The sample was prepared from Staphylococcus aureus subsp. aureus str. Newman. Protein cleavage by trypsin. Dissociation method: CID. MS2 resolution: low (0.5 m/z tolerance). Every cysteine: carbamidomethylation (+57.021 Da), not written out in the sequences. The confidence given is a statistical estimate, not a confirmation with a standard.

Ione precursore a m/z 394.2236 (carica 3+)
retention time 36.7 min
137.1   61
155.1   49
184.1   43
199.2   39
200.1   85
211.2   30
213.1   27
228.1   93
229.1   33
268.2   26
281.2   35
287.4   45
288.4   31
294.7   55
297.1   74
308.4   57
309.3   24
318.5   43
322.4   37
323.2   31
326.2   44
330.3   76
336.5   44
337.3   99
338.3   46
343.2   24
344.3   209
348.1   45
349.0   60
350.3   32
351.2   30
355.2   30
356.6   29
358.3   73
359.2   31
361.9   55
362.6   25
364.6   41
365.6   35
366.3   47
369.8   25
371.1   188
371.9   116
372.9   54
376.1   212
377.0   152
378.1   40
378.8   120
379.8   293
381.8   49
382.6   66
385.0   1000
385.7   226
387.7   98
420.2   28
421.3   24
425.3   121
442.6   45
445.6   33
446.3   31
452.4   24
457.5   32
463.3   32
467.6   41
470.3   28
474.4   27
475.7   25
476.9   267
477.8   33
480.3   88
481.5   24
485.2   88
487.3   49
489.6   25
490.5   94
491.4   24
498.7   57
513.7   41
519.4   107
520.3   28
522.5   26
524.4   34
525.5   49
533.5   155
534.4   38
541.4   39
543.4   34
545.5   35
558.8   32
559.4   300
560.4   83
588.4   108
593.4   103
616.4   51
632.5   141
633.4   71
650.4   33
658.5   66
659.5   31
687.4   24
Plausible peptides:
1. K[Label:13C(6)15N(2)]VDELYQAAK[Label:13C(6)15N(2)]	possible, 55%
Neutral mass: 1179.649 Da
Ion assignments: 155.1 [y1 +K[Label:13C(6)15N(2)]] | 425.3 [y4 +QAA] | 588.4 [y5 +Y] | 480.3 [b4] | 593.4 [b5 +L] | 378.8 [b6^2+ +Y] | 481.5 [b4 isotope]